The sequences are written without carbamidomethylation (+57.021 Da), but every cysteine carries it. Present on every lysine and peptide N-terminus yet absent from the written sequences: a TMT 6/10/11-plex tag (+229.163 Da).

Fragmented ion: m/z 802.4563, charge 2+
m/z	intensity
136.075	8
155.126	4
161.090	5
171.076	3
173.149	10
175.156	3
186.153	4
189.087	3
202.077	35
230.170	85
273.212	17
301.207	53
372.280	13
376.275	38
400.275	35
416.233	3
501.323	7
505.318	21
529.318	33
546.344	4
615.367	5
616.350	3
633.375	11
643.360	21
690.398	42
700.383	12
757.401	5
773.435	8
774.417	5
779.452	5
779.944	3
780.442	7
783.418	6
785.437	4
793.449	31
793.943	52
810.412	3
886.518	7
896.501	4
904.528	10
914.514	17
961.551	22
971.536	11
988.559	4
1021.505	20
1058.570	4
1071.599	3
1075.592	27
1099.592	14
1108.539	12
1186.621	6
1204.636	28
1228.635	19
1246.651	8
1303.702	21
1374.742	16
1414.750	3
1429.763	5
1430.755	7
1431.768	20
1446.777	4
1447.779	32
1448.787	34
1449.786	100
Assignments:
* 230.170 = cleaved tag
* 273.212 = a1
* 301.207 = b1
* 372.280 = a2
* 376.275 = y1
* 400.275 = b2
* 501.323 = a3
* 505.318 = y2
* 529.318 = b3
* 615.367 = y3-H2O
* 616.350 = y3-NH3
* 633.375 = y3
* 643.360 = b4
* 690.398 = y4
* 700.383 = b5
* 783.418 = b6-H2O
* 793.449 = precursor-H2O²⁺
* 793.943 = precursor-NH3²⁺
* 886.518 = y6-H2O
* 896.501 = b7-H2O
* 904.528 = y6
* 914.514 = b7
* 961.551 = y7
* 971.536 = b8
* 1058.570 = y8-NH3
* 1071.599 = a9
* 1075.592 = y8
* 1099.592 = b9
* 1186.621 = y9-H2O
* 1204.636 = y9
* 1228.635 = b10
* 1303.702 = y10
Peptide call: AVENGTLGQEK - 0.99
Elemental formula: C63[13C]8H120N16[15N]2O23 | Calculated mass: 1602.8983 Da | Precursor mass error: -0.1 ppm

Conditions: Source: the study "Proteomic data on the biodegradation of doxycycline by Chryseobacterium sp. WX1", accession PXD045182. The specimen is from Chryseobacterium sp. P567. Experimental condition: strain: WX1; material: cells; time: 24 h; medium: doxycycline degradation medium. The digestion used trypsin. Mass spectrometer: Orbitrap Exploris 480. Fragmentation method: HCD.